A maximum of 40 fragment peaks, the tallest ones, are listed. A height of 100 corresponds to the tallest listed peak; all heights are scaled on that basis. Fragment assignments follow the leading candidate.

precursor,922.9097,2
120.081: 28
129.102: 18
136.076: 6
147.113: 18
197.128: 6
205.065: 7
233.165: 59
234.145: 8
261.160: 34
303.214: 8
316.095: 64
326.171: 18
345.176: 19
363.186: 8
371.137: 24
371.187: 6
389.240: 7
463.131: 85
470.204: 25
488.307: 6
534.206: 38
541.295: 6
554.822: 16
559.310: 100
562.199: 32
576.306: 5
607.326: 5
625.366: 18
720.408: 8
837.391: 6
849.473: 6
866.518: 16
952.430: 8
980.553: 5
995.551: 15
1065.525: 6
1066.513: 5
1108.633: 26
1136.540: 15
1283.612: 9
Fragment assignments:
y1	147.113
y2	234.145
y3	363.186
y5	559.310
y7	837.391
y8	952.430
y9	1065.525
y10	1136.540
y11	1283.612
b3	316.095
b4	463.131
b5	562.199
y1-18	129.102
y3-18	345.176
y5-18	541.295
a5	534.206
int. PV	197.128
int. M[+15.9949]G	205.065
int. PVE	326.171
Imm-F	120.081
Imm-Y	136.076
Matches:
#1 [-17.0265]-QM[+15.9949]GM[+15.9949]VFALDYDPVESK (almost certain, 99%)
PTMs: cyclisation to pyroglutamate on the N-terminus, oxidation on M2 and oxidation on M4; Bond coverage: 11 of 15; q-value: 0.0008; Protein match: Pro-epidermal growth factor (Egf, P01132); Taxon: Mus musculus; Observed mass: 1843.805 Da

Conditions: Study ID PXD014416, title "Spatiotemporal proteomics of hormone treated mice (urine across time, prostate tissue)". The material is from Mus musculus. The sample: material: urine; treatment: untreated (before hormone pellet); time: 0 weeks. Protease: trypsin. How were the spectra acquired? On Q Exactive, using HCD.